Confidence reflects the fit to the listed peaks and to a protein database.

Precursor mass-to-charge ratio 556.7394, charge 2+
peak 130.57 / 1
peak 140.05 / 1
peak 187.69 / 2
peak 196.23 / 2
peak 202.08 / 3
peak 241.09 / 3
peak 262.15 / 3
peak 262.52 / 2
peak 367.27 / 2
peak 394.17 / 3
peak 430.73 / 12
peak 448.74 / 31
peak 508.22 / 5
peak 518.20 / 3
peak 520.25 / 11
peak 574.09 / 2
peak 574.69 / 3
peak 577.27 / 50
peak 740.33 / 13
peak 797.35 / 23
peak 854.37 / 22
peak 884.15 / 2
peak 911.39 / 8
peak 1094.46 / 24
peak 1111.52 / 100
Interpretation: GGSGGGYGSGGGSR [confident]
Modified residues: none; Elemental formula: C42H65N17O19; Error: -0.0 ppm; Bonds covered: 7 of 13; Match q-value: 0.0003; Protein match: Keratin, type II cytoskeletal 2 epidermal (Krt2, Q3TTY5); Neutral mass: 1111.464 Da; Residues whose order the peaks leave open: G1-S3, S9-G12, S13-R14
Explained peaks: 202.08 -> b3, 241.09 -> b4-H2O, 262.15 -> y2, 518.20 -> b7-H2O, 520.25 -> y6, 577.27 -> y7, 740.33 -> y8, 797.35 -> y9, 854.37 -> y10, 911.39 -> y11

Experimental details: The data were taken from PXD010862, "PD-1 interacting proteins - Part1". The sample was taken from Mus musculus. Conditions of this sample: material: CD4+ effector T cells; extract: Strep-Tactin affinity purification of PD-1 complexes. Proteins were digested with trypsin. MS/MS acquired on Orbitrap Fusion Lumos. Peaks come from MaxQuant's processed lists, in which most multiply charged fragments are given as 1+.